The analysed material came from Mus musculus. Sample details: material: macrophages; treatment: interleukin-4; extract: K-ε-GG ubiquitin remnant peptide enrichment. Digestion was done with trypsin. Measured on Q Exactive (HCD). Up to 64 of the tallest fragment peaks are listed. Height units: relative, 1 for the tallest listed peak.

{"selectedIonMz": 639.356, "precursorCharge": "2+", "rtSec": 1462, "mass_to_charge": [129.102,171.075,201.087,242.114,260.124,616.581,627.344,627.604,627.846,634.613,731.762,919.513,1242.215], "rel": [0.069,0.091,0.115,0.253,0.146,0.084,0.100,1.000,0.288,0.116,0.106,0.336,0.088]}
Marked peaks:
y(8) 919.513
b(3) +STA 260.124
y(1)-H2O 129.102
b(2)-H2O 171.075
b(3)-H2O 242.114
Potential peptides:
1) STAVTTGSAK[GG]IK (low)
Neutral mass: 1276.697 Da